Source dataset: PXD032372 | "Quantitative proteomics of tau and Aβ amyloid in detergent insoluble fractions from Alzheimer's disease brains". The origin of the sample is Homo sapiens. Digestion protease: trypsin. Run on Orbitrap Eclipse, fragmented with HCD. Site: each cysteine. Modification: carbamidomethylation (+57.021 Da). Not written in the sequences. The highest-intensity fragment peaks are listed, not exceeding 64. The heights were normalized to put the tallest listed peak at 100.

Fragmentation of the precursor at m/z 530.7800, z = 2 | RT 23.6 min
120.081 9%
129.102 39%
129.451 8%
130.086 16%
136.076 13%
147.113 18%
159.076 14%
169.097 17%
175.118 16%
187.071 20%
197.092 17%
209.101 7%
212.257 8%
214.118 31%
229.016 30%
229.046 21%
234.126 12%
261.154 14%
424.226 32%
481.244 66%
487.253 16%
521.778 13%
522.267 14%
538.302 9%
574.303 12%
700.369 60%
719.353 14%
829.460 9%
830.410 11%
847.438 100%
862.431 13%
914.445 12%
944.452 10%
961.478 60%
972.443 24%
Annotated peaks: 147.113: y1 +K | 261.154: y3 +GG | 487.253: y5 +PE | 700.369: y7 +GR | 847.438: y8 +F | 424.226: y8^2+ | 961.478: y9 +N | 481.244: y9^2+ | 214.118: b2 +VN | 574.303: b5 +FGR | 914.445: b9 | 129.102: y1-H2O | 130.086: y1-NH3 | 830.410: y8-NH3 | 944.452: y9-NH3 | 197.092: b2-NH3 | 521.778: p-H2O^2+ | 522.267: p-NH3^2+ | 159.076: int(EG-CO) | 187.071: int(EG) | 120.081: immonium F
Rank 1: VNFGRPEGGK [99%]
Modifications: none; Monoisotopic mass: 1059.5461 Da; Share of listed intensity explained: 74%; Bond coverage: 6 of 9; Observed mass: 1059.545 Da; Cleavage: one end was not made by the enzyme; Order not shown by the fragments: G4-R5, P6-E7